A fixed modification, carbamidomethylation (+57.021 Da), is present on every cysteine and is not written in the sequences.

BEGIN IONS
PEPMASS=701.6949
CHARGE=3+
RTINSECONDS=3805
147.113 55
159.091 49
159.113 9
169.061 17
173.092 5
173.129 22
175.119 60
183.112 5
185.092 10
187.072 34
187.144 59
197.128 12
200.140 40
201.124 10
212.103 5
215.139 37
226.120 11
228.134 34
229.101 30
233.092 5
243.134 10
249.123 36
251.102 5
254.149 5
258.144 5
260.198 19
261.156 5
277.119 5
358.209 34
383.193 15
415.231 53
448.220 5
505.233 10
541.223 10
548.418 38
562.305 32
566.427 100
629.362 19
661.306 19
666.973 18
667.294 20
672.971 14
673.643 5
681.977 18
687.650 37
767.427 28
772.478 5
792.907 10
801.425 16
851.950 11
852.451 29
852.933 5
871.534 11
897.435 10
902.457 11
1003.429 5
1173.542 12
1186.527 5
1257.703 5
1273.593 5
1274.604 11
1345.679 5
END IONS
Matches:
1. EGLTTQEGEDRIVIFGPNK: almost certain
Modified residues: none; Molecular formula: C91H147N25O32; Theoretical neutral mass: 2102.0644 Da; Precursor mass error: -0.7 ppm; Matched intensity: 23%; Bonds covered: 8 of 18; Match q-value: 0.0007; Protein match: ATPase 1, plasma membrane-type (AHA1, P20649); Residues: 31-49; Observed mass: 2102.063 Da; Stretches of unproven order: E1-G2, L3-T4, Q6-I14
Fragment ions: y(1) (147.113); b(2)-H2O (169.061); b(2) (187.072); y(2) (261.156); y(3) (358.209); b(4)-H2O (383.193); y(4) (415.231); y(5) (562.305); y(14)-NH3++ (792.907); y(14)++ (801.425); y(15)++ (851.950)

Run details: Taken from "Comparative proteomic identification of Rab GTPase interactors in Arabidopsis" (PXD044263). Material from Arabidopsis thaliana was analysed. Conditions of this sample: strain: Col-0; material: roots; treatment: naphthyl acetic acid; dose: 5 µM; time: 3 days after treatment (17 days growth); medium: 0.3x Murashige and Skoog, 1% sucrose, liquid; extract: anti-GFP co-immunoprecipitation of crosslinked microsomes. Proteins were cut into peptides with trypsin. Spectra were acquired on Q Exactive.